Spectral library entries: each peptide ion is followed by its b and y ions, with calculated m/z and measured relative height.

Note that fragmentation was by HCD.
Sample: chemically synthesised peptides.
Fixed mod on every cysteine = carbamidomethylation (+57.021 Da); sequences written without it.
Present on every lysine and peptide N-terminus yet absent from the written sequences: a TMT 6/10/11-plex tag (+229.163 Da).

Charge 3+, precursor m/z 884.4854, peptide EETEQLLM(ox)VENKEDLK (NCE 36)
| 359.213 | 2839 | [b1]
| 376.276 | 4443 | [y1]
| 488.255 | 3210 | [b2]
| 489.360 | 10000 | [y2]
| 545.847 | 1235 | [y5²⁺]
| 589.303 | 1729 | [b3]
| 602.869 | 3457 | [y6²⁺]
| 604.387 | 1975 | [y3]
| 667.390 | 1357 | [y7²⁺]
| 716.924 | 1975 | [y8²⁺]
| 718.346 | 3828 | [b4]
| 733.429 | 2839 | [y4]
| 790.442 | 247 | [y9²⁺]
| 846.404 | 6914 | [b5]
| 846.984 | 370 | [y10²⁺]
| 903.526 | 370 | [y11²⁺]
| 959.488 | 6421 | [b6]
| 960.013 | 247 | [b12²⁺]
| 967.555 | 247 | [y12²⁺]
| 1024.535 | 247 | [b13²⁺]
| 1072.572 | 4197 | [b7]
| 1082.048 | 1111 | [b14²⁺]
| 1090.687 | 741 | [y5]
| 1138.590 | 617 | [b15²⁺]
| 1204.730 | 1235 | [y6]
| 1219.608 | 494 | [b8]
| 1318.676 | 370 | [b9]
| 1333.773 | 1482 | [y7]
| 1432.841 | 864 | [y8]
| 1447.719 | 247 | [b10]

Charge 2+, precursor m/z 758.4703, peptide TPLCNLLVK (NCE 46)
| 331.218 | 10000 | [b1]
| 376.276 | 9800 | [y1]
| 428.271 | 400 | [b2]
| 475.344 | 5898 | [y2]
| 541.355 | 2100 | [b3]
| 588.428 | 3701 | [y3]
| 701.385 | 1700 | [b4]
| 701.512 | 1100 | [y4]
| 815.428 | 3799 | [b5]
| 815.555 | 400 | [y5]
| 928.512 | 1500 | [b6]
| 975.586 | 800 | [y6]
| 1041.596 | 500 | [b7]
| 1088.670 | 200 | [y7]
| 1185.723 | 400 | [y8]

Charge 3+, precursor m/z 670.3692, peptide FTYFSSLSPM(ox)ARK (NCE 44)
| 266.692 | 800 | [y2²⁺]
| 302.211 | 2800 | [y3²⁺]
| 376.276 | 10000 | [y1]
| 377.239 | 6499 | [b1]
| 478.286 | 5400 | [b2]
| 532.377 | 400 | [y2]
| 611.345 | 400 | [y9²⁺]
| 641.350 | 6602 | [b3]
| 788.418 | 3000 | [b4]
| 875.450 | 2600 | [b5]
| 962.482 | 2200 | [b6]
| 1075.566 | 500 | [b7]
| 1162.598 | 500 | [b8]
| 1632.862 | 400 | [y12]
| 1633.825 | 600 | [b12]

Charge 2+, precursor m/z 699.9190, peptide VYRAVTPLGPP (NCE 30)
| 116.071 | 800 | [y1]
| 213.123 | 10000 | [y2]
| 270.145 | 3101 | [y3]
| 329.239 | 900 | [b1]
| 460.282 | 700 | [b6²⁺]
| 480.282 | 2100 | [y5]
| 565.350 | 1400 | [b8²⁺]
| 581.329 | 600 | [y6]
| 593.861 | 5898 | [b9²⁺]
| 642.387 | 4399 | [b10²⁺]
| 818.509 | 800 | [b5]
| 919.556 | 2200 | [b6]
| 1070.599 | 600 | [y10]
| 1129.693 | 3000 | [b8]
| 1186.715 | 6401 | [b9]

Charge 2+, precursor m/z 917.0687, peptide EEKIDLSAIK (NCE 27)
| 359.213 | 1333 | [b1]
| 376.276 | 7998 | [y1]
| 488.255 | 1333 | [b2]
| 489.360 | 2666 | [y2]
| 537.316 | 1333 | [b5²⁺]
| 560.397 | 1333 | [y3]
| 647.429 | 2000 | [y4]
| 672.892 | 1333 | [b8²⁺]
| 673.445 | 2666 | [y8²⁺]
| 729.434 | 2666 | [b9²⁺]
| 737.966 | 3999 | [y9²⁺]
| 760.513 | 10000 | [y5]
| 845.513 | 1333 | [b3]
| 875.540 | 2000 | [y6]
| 958.597 | 1333 | [b4]
| 988.624 | 1333 | [y7]
| 1073.624 | 6665 | [b5]
| 1344.777 | 667 | [b8]
| 1457.862 | 1333 | [b9]

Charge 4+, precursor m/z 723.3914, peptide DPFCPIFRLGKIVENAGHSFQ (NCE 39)
| 147.076 | 4900 | [y1]
| 294.145 | 1801 | [y2]
| 345.197 | 6899 | [b1]
| 381.177 | 100 | [y3]
| 442.250 | 900 | [b2]
| 518.236 | 300 | [y4]
| 575.257 | 200 | [y5]
| 589.318 | 1700 | [b3]
| 597.344 | 200 | [b11³⁺]
| 631.831 | 400 | [b8²⁺]
| 635.039 | 400 | [b12³⁺]
| 668.062 | 600 | [b13³⁺]
| 711.076 | 1700 | [b14³⁺]
| 749.090 | 4199 | [b15³⁺]
| 772.769 | 3101 | [b16³⁺]
| 791.777 | 10000 | [b17³⁺]
| 837.463 | 400 | [b18³⁺]
| 866.474 | 100 | [b19³⁺]
| 893.002 | 100 | [y14²⁺]
| 952.055 | 400 | [b12²⁺]
| 959.486 | 200 | [b6]
| 1001.589 | 200 | [b13²⁺]
| 1066.111 | 200 | [b14²⁺]
| 1071.605 | 100 | [y17²⁺]
| 1123.132 | 200 | [b15²⁺]
| 1187.161 | 200 | [b17²⁺]

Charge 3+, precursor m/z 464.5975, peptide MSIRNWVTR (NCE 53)
| 175.119 | 10000 | [y1]
| 276.167 | 2700 | [y2]
| 359.218 | 3401 | [b4²⁺]
| 361.211 | 6401 | [b1]
| 375.235 | 2300 | [y3]
| 416.239 | 1100 | [b5²⁺]
| 448.243 | 7798 | [b2]
| 561.314 | 2100 | [y4]
| 675.357 | 900 | [y5]

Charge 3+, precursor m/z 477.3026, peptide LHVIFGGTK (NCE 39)
| 240.660 | 2200 | [b2²⁺]
| 290.194 | 1000 | [b3²⁺]
| 343.254 | 2400 | [b1]
| 346.736 | 200 | [b4²⁺]
| 376.276 | 1200 | [y1]
| 477.323 | 700 | [y2]
| 480.313 | 10000 | [b2]
| 534.345 | 1400 | [y3]
| 579.382 | 3301 | [b3]
| 591.366 | 3799 | [y4]
| 692.466 | 400 | [b4]
| 738.435 | 2200 | [y5]
| 851.519 | 200 | [y6]

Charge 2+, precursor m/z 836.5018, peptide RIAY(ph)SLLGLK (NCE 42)
| 376.276 | 10000 | [y1]
| 386.271 | 9600 | [b1]
| 450.731 | 600 | [b5²⁺]
| 489.360 | 1899 | [y2]
| 499.355 | 1300 | [b2]
| 507.273 | 300 | [b6²⁺]
| 546.381 | 5801 | [y3]
| 563.815 | 100 | [b7²⁺]
| 570.393 | 900 | [b3]
| 592.326 | 200 | [b8²⁺]
| 659.465 | 2000 | [y4]
| 772.549 | 700 | [y5]
| 813.422 | 300 | [b4]
| 859.581 | 800 | [y6]
| 900.454 | 200 | [b5]
| 1013.538 | 300 | [b6]
| 1126.622 | 500 | [b7]
| 1173.648 | 500 | [y8]
| 1183.644 | 500 | [b8]
| 1286.732 | 300 | [y9]
| 1296.728 | 400 | [b9]

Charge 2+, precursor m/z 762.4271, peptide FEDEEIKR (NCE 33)
| 175.119 | 5601 | [y1]
| 377.239 | 2700 | [b1]
| 452.277 | 5298 | [y5²⁺]
| 506.281 | 2500 | [b2]
| 509.790 | 1400 | [y6²⁺]
| 621.308 | 10000 | [b3]
| 645.461 | 2800 | [y3]
| 675.371 | 4199 | [b7²⁺]
| 750.351 | 1899 | [b4]
| 774.503 | 2500 | [y4]
| 879.393 | 3601 | [b5]
| 903.546 | 8101 | [y5]
| 1018.573 | 2500 | [y6]
| 1147.616 | 1899 | [y7]
| 1349.735 | 3301 | [b7]

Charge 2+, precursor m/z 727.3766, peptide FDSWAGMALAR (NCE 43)
| 175.119 | 9600 | [y1]
| 246.156 | 1300 | [y2]
| 359.240 | 800 | [y3]
| 377.239 | 1801 | [b1]
| 430.277 | 1000 | [y4]
| 492.266 | 7100 | [b2]
| 579.298 | 2800 | [b3]
| 618.339 | 1400 | [y6]
| 689.376 | 1899 | [y7]
| 765.377 | 2800 | [b4]
| 836.414 | 3401 | [b5]
| 875.456 | 1200 | [y8]
| 893.435 | 10000 | [b6]
| 962.488 | 7700 | [y9]
| 1024.476 | 3401 | [b7]
| 1077.515 | 2300 | [y10]
| 1095.513 | 2000 | [b8]
| 1279.634 | 1000 | [b10]

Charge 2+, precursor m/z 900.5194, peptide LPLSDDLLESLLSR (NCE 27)
| 175.119 | 400 | [y1]
| 262.151 | 100 | [y2]
| 343.254 | 10000 | [b1]
| 375.235 | 100 | [y3]
| 553.391 | 300 | [b3]
| 575.351 | 900 | [y5]
| 640.423 | 200 | [b4]
| 704.394 | 400 | [y6]
| 729.396 | 900 | [y13²⁺]
| 755.450 | 1000 | [b5]
| 817.478 | 100 | [y7]
| 870.477 | 1000 | [b6]
| 930.562 | 900 | [y8]
| 983.561 | 200 | [b7]
| 1045.589 | 600 | [y9]
| 1225.688 | 300 | [b9]
| 1457.785 | 3000 | [y13]

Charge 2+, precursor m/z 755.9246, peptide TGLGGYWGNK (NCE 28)
| 331.218 | 10000 | [b1]
| 376.276 | 7998 | [y1]
| 388.239 | 3201 | [b2]
| 490.319 | 5898 | [y2]
| 501.323 | 8101 | [b3]
| 547.340 | 7998 | [y3]
| 558.345 | 2800 | [b4]
| 615.366 | 2500 | [b5]
| 733.419 | 7100 | [y4]
| 778.430 | 5400 | [b6]
| 896.483 | 1500 | [y5]
| 953.504 | 2300 | [y6]
| 964.509 | 3301 | [b7]
| 1010.526 | 6899 | [y7]
| 1021.530 | 1700 | [b8]
| 1123.610 | 1000 | [y8]
| 1135.573 | 2900 | [b9]
| 1180.631 | 3601 | [y9]

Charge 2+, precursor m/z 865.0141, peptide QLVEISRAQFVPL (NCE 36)
| 229.155 | 10000 | [y2]
| 328.223 | 500 | [y3]
| 358.229 | 7700 | [b1]
| 471.313 | 3799 | [b2]
| 528.324 | 1400 | [b7²⁺]
| 570.381 | 2100 | [b3]
| 627.872 | 3899 | [b9²⁺]
| 699.424 | 4299 | [b4]
| 701.406 | 6499 | [b10²⁺]
| 750.940 | 6299 | [b11²⁺]
| 799.467 | 800 | [b12²⁺]
| 812.508 | 2500 | [b5]
| 899.540 | 800 | [b6]
| 917.520 | 1200 | [y8]
| 1030.604 | 1300 | [y9]
| 1159.647 | 1500 | [y10]
| 1258.715 | 1899 | [y11]
| 1371.799 | 1600 | [y12]
| 1500.874 | 1600 | [b11]